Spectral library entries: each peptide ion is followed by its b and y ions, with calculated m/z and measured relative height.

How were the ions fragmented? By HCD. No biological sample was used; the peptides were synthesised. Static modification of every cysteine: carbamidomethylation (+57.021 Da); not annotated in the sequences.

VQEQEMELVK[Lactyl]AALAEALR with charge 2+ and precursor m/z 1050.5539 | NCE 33
175.119/28.1 <y1>
228.134/37.0 <b2>
288.203/4.2 <y2>
357.177/17.0 <b3>
359.240/18.4 <y3>
485.235/7.4 <b4>
488.283/12.1 <y4>
559.320/25.2 <y5>
614.278/5.9 <b5>
672.404/22.3 <y6>
743.441/45.8 <y7>
814.478/65.8 <y8>
874.361/7.9 <b7>
987.445/5.2 <b8>
1014.594/100.0 <y9>
1086.514/4.6 <b9>
1113.663/70.5 <y10>
1226.747/54.1 <y11>
1355.789/49.2 <y12>
1486.830/41.4 <y13>
1615.872/28.2 <y14>
1743.931/8.4 <y15>
1872.974/9.0 <y16>

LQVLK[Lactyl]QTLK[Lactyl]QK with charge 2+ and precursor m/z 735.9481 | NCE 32
147.113/98.2 <y1>
242.150/100.0 <b2>
275.171/16.0 <y2>
341.218/48.1 <b3>
442.266/5.3 <b7++>
454.302/1.0 <b4>
475.287/22.1 <y3>
509.301/7.1 <y7++>
588.372/8.4 <y4>
689.419/18.3 <y5>
782.477/4.1 <b6>
817.478/17.8 <y6>
1017.594/35.0 <y7>
1130.678/26.5 <y8>
1229.746/20.9 <y9>
1357.805/1.4 <y10>

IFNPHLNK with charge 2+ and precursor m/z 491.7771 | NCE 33
147.113/37.0 <y1>
256.153/5.5 <y4++>
261.156/44.7 <y2>
261.160/44.7 <b2>
304.679/10.5 <y5++>
361.701/5.6 <y6++>
361.703/5.6 <b6++>
374.240/26.8 <y3>
375.203/6.5 <b3>
435.235/3.5 <y7++>
511.299/53.2 <y4>
608.352/100.0 <y5>
609.314/10.0 <b5>
722.394/44.2 <y6>
722.398/44.2 <b6>
869.463/55.3 <y7>

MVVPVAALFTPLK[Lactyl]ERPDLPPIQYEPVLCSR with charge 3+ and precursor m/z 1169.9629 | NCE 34
175.119/66.1 <y1>
231.116/100.0 <b2>
634.334/23.2 <y5>

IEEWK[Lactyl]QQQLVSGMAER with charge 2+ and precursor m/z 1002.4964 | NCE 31
175.119/30.2 <y1>
243.134/42.7 <b2>
304.162/10.9 <y2>
372.177/40.9 <b3>
375.199/24.9 <y3>
506.239/10.7 <y4>
558.256/12.1 <b4>
563.261/41.6 <y5>
650.293/100.0 <y6>
723.872/2.0 <y12++>
749.361/40.3 <y7>
758.372/24.3 <b5>
815.401/0.8 <b13++>
816.912/1.7 <y13++>
862.445/36.8 <y8>
886.430/10.4 <b6>
990.504/41.0 <y9>
1014.489/10.2 <b7>
1118.562/37.5 <y10>
1142.548/11.5 <b8>
1246.621/45.8 <y11>
1255.632/5.9 <b9>
1354.700/0.4 <b10>
1446.737/22.0 <y12>
1632.816/4.6 <y13>
1761.859/0.5 <y14>

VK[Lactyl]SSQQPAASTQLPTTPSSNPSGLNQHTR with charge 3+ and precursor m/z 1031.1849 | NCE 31
175.119/29.2 <y1>
276.167/18.8 <y2>
300.192/100.0 <b2>
387.224/51.8 <b3>
414.217/14.9 <b7++>
474.256/12.9 <b4>
505.262/17.6 <y9++>
528.770/9.7 <b10++>
602.314/20.3 <b5>
643.323/31.8 <b12++>
655.327/1.5 <y5>
697.842/40.7 <y13++>
699.865/7.1 <b13++>
730.373/39.4 <b6>
748.366/7.9 <y14++>
825.433/4.7 <y7>
827.426/1.7 <b7>
847.416/42.9 <y16++>
849.439/8.8 <b16++>
898.463/6.8 <b8>
903.958/4.3 <y17++>
912.465/6.2 <y8>
969.500/17.0 <b9>
1009.517/65.9 <y9>
1097.546/14.9 <y21++>
1123.560/9.1 <y10>
1181.591/73.4 <y23++>
1210.592/8.1 <y11>
1245.620/33.1 <y24++>
1285.638/8.9 <b12>
1353.166/22.9 <y26++>
1394.677/46.2 <y13>
1396.682/73.7 <y27++>
1398.722/44.9 <b13>
1496.740/2.2 <y28++>
1693.825/52.7 <y16>
1697.870/2.3 <b16>
1934.968/9.4 <y18>

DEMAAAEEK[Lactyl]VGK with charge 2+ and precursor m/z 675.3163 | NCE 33
147.113/18.4 <y1>
204.134/19.2 <y2>
245.077/100.0 <b2>
303.203/18.3 <y3>
376.117/32.1 <b3>
447.154/16.0 <b4>
503.319/9.3 <y4>
518.192/3.6 <b5>
632.361/16.7 <y5>
761.404/29.4 <y6>
832.441/47.4 <y7>
903.478/57.8 <y8>
974.515/45.0 <y9>
1105.556/11.4 <y10>

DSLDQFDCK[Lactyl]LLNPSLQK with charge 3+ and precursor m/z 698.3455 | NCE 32
147.113/38.5 <y1>
275.171/13.7 <y2>
286.674/21.6 <y5++>
316.150/11.0 <b3>
343.695/3.9 <y6++>
388.255/15.2 <y3>
431.177/18.0 <b4>
475.287/19.3 <y4>
556.837/2.3 <y9++>
559.236/11.5 <b5>
572.340/100.0 <y5>
636.853/1.7 <y10++>
686.383/62.5 <y6>
704.327/5.0 <b11++>
706.304/4.0 <b6>
799.467/45.7 <y7>
809.875/1.1 <b13++>
821.331/11.2 <b7>
831.930/0.7 <y13++>
889.443/0.6 <y14++>
909.933/6.9 <b15++>
912.551/23.8 <y8>
1112.667/12.1 <y9>

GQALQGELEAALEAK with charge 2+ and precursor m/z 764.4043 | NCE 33
147.113/12.7 <y1>
186.087/72.4 <b2>
218.150/14.0 <y2>
257.124/100.0 <b3>
347.193/8.2 <y3>
370.208/14.0 <b4>
460.277/15.1 <y4>
498.267/1.6 <b5>
531.314/15.3 <y5>
579.804/2.1 <y11++>
602.351/22.9 <y6>
731.393/17.5 <y7>
844.477/18.1 <y8>
973.520/9.6 <y9>
1030.542/72.2 <y10>
1158.600/33.2 <y11>
1271.684/16.0 <y12>
1342.721/12.0 <y13>

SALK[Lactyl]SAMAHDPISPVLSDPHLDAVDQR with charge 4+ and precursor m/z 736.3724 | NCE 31
159.076/34.0 <b2>
175.119/94.3 <y1>
272.160/40.1 <b3>
303.178/76.2 <y2>
472.277/60.8 <b4>
477.244/16.1 <y8++>
517.273/19.2 <y4>
525.770/95.1 <y9++>
542.758/3.7 <b10++>
564.299/1.0 <b16+++>
583.283/6.8 <y10++>
588.310/8.3 <y5>
683.341/14.9 <y12++>
691.343/13.4 <b13++>
703.337/9.1 <y6>
761.386/21.5 <b7>
781.402/21.8 <y14++>
816.421/14.4 <y7>
824.404/26.1 <y23+++>
824.918/13.5 <y15++>
832.423/2.9 <b8>
889.461/100.0 <b17++>
891.110/12.2 <y24+++>
946.975/14.4 <b18++>
1056.029/9.2 <y19++>
1084.509/18.2 <b10>
1091.548/22.2 <y20++>
1157.068/7.3 <y21++>
1165.560/3.4 <y10>
1181.562/1.7 <b11>
1252.592/5.2 <y11>
1381.678/3.3 <b13>

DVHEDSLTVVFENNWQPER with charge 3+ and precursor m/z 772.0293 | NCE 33
175.119/34.4 <y1>
304.162/2.6 <y2>
352.162/15.9 <b3>
401.214/100.0 <y3>
449.201/1.6 <b8++>
481.204/12.5 <b4>
498.735/1.4 <b9++>
529.273/22.4 <y4>
548.269/2.2 <b10++>
596.231/11.4 <b5>
683.263/16.5 <b6>
715.352/22.1 <y5>
796.347/17.2 <b7>
829.395/15.3 <y6>
897.395/27.4 <b8>
943.438/37.3 <y7>
996.463/17.1 <b9>
1072.481/26.4 <y8>
1095.532/22.7 <b10>
1219.549/42.7 <y9>
1242.600/4.2 <b11>
1318.617/11.5 <y10>
1599.729/1.4 <b14>